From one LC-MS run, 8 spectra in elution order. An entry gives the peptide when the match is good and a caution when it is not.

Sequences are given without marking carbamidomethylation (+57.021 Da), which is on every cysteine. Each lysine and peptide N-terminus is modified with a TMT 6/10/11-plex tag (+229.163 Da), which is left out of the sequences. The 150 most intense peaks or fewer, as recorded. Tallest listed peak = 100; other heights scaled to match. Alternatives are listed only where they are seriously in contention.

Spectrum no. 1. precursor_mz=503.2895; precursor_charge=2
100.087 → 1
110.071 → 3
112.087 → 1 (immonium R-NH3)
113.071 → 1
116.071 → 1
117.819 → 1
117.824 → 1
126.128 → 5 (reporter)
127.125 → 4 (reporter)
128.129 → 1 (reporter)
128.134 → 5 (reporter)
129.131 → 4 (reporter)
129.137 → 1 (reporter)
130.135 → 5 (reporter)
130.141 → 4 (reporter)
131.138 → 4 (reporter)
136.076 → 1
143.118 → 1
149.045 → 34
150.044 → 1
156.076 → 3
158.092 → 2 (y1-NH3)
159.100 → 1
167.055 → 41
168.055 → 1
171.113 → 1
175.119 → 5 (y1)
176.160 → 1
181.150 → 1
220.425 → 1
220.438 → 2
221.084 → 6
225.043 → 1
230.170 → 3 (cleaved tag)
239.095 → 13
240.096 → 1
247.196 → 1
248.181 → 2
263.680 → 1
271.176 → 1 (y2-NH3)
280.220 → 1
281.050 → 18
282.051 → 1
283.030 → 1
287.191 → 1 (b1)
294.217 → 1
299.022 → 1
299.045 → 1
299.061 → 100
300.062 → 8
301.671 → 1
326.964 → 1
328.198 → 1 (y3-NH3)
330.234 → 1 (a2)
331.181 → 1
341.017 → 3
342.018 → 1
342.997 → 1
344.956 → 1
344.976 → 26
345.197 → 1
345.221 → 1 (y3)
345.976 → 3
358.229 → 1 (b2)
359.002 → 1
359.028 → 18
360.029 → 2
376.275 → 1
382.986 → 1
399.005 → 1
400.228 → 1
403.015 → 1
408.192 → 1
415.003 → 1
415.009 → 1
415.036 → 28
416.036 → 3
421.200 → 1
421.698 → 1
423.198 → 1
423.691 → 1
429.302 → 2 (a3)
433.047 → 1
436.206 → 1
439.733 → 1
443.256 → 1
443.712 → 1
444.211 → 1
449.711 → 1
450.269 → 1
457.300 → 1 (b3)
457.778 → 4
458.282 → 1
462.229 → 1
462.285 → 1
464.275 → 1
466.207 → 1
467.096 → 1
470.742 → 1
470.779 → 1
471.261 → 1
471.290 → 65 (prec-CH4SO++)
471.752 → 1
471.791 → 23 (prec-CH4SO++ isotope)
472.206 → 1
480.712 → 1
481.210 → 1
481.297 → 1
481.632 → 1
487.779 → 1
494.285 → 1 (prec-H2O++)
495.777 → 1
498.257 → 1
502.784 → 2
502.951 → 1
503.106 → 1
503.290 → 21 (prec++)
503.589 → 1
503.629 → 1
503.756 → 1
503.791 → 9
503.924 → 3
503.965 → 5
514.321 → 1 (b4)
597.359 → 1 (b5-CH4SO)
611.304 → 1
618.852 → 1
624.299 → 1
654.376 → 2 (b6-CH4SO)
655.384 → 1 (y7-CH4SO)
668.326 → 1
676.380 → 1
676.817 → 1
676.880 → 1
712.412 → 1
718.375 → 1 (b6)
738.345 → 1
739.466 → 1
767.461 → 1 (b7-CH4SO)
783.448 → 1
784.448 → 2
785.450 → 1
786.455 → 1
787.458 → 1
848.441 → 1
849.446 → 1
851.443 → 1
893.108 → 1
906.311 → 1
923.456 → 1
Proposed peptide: GAVGM(+15.99)GIR
Probability correct: 50%

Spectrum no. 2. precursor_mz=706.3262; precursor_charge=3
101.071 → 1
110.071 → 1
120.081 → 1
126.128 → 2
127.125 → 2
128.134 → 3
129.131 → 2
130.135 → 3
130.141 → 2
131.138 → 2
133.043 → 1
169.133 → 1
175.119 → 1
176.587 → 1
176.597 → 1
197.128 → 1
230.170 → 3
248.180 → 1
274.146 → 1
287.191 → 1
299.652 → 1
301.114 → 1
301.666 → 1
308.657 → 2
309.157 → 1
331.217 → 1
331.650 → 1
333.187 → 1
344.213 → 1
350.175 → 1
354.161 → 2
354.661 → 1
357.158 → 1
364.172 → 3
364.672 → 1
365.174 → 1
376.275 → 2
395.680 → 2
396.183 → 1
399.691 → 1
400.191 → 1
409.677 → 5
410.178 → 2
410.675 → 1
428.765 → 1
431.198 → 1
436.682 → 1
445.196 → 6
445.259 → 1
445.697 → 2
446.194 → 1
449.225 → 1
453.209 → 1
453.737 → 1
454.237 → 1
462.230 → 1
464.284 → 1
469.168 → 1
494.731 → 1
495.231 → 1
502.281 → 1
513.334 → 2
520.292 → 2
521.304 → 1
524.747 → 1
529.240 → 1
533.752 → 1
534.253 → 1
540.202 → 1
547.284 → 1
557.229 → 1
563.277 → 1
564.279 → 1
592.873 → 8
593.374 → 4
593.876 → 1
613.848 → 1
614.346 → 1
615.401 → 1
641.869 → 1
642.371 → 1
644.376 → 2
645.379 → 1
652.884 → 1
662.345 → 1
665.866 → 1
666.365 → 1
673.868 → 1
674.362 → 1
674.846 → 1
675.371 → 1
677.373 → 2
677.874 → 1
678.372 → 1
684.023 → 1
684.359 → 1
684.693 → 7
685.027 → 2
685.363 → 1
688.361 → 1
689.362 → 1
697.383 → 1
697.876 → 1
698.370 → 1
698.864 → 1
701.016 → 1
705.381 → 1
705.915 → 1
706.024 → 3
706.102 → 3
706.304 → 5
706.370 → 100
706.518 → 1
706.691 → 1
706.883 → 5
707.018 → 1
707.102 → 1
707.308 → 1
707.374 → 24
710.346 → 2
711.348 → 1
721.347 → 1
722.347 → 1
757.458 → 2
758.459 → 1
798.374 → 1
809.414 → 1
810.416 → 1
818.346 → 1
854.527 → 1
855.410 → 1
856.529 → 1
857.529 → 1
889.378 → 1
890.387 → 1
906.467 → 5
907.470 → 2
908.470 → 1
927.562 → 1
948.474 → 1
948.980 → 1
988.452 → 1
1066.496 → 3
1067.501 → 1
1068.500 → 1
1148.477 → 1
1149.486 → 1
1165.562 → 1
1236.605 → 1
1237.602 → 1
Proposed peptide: not identified

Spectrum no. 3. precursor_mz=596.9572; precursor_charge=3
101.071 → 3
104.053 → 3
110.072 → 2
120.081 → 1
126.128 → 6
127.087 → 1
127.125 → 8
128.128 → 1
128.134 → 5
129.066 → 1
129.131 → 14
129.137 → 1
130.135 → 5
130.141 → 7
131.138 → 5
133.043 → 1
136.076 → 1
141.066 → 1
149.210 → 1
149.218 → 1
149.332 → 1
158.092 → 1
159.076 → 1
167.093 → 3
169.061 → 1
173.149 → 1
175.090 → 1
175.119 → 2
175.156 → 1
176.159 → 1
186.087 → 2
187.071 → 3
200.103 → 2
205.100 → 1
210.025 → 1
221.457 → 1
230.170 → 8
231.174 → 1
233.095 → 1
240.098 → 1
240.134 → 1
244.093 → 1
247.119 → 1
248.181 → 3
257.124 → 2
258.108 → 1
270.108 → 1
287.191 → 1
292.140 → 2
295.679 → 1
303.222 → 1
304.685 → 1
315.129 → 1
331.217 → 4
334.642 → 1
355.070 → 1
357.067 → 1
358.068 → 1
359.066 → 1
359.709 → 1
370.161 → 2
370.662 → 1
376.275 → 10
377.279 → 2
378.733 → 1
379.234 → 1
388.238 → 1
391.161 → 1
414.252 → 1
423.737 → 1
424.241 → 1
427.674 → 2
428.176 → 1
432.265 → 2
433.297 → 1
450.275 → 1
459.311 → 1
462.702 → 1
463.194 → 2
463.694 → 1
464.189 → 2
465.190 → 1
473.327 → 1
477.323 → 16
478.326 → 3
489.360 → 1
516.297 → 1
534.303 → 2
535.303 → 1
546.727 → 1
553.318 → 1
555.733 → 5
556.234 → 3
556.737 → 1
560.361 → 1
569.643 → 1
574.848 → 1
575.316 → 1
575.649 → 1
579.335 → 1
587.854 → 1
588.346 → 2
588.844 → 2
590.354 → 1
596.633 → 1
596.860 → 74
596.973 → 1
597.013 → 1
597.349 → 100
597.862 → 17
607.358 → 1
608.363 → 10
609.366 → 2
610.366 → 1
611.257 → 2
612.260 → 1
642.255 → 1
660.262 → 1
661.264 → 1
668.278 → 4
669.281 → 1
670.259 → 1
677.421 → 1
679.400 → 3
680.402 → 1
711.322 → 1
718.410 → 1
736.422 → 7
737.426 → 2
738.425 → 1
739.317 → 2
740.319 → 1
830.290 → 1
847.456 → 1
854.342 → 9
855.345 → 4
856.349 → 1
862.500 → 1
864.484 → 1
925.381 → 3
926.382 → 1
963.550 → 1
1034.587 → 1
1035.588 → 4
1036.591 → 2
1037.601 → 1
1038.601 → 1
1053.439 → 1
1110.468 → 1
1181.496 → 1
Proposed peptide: none found

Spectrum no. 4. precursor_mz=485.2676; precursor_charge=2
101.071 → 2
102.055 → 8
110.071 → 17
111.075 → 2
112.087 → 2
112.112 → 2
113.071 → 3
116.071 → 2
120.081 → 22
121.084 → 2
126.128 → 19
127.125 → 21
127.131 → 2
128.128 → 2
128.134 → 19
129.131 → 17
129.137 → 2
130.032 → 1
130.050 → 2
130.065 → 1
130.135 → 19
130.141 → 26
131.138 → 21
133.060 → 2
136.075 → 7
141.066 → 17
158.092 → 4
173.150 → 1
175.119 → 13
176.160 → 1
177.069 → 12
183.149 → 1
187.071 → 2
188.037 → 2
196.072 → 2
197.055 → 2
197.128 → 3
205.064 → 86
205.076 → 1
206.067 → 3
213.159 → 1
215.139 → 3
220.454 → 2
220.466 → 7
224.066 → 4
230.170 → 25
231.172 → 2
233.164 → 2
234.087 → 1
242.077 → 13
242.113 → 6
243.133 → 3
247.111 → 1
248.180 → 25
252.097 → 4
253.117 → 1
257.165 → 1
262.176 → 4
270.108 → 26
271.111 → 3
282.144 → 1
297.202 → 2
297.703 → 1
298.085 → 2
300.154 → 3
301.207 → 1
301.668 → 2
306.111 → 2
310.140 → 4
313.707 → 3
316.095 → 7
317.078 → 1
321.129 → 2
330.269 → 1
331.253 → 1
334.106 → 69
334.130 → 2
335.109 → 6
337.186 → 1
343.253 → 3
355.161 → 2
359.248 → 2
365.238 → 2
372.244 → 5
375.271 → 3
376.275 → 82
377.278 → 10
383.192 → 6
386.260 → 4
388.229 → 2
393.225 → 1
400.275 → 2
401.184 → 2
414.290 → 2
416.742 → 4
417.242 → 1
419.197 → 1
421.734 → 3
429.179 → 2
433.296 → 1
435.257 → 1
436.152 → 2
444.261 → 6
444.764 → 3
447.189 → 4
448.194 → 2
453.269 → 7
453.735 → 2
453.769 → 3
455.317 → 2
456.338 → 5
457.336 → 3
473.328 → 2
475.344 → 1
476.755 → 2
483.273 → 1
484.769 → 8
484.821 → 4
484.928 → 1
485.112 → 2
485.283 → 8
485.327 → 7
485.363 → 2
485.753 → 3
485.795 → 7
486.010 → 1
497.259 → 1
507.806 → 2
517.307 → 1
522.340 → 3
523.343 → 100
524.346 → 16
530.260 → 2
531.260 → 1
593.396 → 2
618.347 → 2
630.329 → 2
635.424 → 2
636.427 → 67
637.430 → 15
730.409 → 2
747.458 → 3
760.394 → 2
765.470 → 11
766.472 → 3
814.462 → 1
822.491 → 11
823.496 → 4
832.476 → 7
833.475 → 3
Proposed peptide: no confident match

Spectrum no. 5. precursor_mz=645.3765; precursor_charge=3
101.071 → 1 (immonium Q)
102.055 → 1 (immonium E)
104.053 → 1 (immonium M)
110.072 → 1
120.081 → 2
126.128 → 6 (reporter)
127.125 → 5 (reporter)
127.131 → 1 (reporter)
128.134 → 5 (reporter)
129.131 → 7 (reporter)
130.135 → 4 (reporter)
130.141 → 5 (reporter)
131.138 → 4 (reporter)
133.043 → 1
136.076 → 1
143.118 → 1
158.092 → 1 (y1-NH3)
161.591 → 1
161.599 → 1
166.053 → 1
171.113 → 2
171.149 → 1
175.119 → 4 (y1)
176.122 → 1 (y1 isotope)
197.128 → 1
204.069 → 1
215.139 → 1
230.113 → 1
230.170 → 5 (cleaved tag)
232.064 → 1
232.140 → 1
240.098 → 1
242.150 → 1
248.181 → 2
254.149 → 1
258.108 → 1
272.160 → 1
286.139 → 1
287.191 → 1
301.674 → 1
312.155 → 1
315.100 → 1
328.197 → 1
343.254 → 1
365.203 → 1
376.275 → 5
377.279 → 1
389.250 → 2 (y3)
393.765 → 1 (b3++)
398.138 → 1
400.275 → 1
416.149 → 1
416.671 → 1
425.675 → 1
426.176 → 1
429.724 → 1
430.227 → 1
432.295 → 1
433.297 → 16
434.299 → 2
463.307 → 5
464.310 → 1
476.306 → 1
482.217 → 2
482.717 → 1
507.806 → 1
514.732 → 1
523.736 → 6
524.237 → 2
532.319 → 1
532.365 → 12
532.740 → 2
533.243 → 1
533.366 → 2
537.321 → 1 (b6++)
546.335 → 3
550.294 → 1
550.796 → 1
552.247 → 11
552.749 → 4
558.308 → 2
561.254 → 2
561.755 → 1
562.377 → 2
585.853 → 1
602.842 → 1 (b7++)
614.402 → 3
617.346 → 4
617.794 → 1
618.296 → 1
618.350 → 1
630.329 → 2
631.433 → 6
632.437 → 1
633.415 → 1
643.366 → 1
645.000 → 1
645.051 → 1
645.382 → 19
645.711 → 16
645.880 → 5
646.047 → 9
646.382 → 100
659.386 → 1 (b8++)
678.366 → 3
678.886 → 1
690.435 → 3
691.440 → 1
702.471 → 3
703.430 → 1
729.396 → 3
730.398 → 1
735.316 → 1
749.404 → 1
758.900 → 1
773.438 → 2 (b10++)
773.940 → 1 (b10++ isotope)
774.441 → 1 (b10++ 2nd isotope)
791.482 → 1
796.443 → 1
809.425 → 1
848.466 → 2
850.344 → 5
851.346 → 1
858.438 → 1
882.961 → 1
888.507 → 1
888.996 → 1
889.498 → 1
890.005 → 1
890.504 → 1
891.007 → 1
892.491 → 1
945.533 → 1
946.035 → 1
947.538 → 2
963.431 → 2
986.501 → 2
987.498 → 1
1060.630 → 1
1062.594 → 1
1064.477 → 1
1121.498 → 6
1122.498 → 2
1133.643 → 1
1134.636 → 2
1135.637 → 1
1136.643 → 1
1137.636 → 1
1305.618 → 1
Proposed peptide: KAQASEMLLDTLR
Probability correct: 35%
Likely also present: M(+15.99)NDEDLTGLAVVGK/3 at m/z 646.02, with y1 (376.28); y2 (433.30); y3 (532.37); y4 (631.43); y5 (702.47); b4 (735.32); b5 (850.34); b6 (963.43); b7 (1064.48); b8 (1121.50); b10 (1305.62)

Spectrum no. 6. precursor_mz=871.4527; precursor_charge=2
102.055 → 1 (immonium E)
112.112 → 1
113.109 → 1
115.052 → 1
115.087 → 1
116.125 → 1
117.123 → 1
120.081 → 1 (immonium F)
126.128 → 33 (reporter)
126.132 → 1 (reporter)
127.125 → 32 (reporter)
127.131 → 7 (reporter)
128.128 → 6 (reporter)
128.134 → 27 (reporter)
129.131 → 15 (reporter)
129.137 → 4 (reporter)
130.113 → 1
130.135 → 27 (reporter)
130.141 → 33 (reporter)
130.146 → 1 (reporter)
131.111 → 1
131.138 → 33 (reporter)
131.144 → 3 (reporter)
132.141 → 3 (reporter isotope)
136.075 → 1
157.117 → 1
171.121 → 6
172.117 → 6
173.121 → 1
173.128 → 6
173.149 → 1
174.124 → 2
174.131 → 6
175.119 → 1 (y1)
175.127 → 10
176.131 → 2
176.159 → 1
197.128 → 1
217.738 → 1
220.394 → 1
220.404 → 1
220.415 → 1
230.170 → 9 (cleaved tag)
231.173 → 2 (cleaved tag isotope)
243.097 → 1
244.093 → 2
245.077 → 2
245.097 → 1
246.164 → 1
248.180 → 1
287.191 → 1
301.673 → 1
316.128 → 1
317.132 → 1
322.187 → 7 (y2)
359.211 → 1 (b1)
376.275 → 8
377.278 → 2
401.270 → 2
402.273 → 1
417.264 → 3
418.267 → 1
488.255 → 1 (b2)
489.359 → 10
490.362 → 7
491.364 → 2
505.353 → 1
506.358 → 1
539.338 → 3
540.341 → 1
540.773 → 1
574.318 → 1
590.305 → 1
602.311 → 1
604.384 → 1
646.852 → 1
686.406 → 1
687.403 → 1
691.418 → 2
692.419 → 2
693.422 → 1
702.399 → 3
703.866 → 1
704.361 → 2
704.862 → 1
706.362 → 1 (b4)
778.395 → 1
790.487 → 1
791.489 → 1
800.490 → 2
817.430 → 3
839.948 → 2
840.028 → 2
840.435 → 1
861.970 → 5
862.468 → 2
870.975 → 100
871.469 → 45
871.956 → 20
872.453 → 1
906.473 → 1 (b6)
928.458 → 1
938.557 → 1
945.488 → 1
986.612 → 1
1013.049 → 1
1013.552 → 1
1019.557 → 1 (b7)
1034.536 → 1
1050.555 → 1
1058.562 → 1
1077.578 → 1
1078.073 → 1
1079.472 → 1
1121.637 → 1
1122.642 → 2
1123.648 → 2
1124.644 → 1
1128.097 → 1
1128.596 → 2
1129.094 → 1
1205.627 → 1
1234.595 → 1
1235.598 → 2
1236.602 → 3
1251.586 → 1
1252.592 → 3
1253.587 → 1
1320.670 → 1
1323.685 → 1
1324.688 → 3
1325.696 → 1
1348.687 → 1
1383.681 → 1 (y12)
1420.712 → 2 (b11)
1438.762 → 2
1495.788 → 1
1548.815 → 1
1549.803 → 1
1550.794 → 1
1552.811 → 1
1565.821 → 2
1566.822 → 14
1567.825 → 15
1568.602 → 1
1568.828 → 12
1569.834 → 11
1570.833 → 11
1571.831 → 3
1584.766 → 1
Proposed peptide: EEFASLISAQDFR
Probability correct: 55%

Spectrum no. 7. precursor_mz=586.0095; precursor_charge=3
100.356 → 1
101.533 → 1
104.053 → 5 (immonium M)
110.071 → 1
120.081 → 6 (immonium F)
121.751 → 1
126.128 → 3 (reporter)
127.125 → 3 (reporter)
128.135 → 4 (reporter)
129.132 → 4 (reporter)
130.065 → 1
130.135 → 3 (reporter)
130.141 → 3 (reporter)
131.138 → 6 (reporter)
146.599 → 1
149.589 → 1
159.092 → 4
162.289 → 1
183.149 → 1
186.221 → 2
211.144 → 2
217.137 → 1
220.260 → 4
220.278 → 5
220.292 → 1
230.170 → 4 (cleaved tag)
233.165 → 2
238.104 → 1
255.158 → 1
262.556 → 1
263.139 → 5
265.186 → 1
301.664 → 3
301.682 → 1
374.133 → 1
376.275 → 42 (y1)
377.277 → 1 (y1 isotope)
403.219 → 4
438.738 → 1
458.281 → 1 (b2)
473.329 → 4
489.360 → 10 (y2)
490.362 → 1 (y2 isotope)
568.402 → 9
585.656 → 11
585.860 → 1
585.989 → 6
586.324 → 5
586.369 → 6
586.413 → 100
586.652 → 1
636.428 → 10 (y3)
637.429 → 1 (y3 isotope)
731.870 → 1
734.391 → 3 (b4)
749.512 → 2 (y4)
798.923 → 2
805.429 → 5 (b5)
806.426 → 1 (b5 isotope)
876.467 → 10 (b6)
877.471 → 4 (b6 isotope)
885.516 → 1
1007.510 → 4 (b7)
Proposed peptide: EVFEAAMLFLK
Probability correct: 99%
Calculated monoisotopic mass: 1755.0047 Da
Matched intensity: 41%
Bond coverage: 8 of 10
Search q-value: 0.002
Protein match: Tryptophan synthase beta chain (trpB, A0ABX6NIE9)

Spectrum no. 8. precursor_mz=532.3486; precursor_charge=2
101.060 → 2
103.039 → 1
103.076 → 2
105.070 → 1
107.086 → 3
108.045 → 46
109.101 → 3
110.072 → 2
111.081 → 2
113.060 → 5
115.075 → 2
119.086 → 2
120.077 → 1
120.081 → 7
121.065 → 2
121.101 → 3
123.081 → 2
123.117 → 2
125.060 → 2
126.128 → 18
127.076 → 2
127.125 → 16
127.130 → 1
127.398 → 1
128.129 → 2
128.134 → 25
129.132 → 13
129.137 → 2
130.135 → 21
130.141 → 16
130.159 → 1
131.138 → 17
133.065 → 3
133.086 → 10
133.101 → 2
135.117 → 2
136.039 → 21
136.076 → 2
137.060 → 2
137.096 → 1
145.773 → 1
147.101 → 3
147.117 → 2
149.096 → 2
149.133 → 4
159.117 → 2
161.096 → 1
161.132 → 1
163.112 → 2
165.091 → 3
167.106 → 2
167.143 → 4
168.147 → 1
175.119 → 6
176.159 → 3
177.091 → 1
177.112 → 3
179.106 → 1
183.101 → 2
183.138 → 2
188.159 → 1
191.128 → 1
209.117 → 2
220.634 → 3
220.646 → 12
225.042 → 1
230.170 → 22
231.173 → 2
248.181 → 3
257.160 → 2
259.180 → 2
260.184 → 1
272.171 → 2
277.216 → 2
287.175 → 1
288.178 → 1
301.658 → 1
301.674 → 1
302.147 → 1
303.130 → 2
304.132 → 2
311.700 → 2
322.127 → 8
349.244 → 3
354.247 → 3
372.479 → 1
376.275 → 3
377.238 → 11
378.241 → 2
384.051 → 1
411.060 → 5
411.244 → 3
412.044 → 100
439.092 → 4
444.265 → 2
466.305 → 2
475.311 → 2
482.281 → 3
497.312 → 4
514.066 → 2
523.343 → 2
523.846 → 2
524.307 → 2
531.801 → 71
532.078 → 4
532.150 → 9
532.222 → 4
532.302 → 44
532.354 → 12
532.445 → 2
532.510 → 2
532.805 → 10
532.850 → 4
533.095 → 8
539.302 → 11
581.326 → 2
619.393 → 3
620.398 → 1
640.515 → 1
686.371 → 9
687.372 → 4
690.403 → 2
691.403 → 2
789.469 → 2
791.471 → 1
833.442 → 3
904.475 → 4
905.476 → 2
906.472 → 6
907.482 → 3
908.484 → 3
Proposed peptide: unidentified

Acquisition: The sample material stems from Oceanidesulfovibrio marinus. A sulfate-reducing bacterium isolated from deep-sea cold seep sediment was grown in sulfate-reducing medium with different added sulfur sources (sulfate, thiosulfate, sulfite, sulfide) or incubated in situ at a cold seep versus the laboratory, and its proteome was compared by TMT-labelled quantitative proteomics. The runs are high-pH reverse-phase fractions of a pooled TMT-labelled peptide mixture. Experimental condition: run type: fraction series; strain: CS1; material: cells. Enzymatic digestion was performed using trypsin. Peptides were fragmented with HCD and the spectra were recorded on Q Exactive Plus.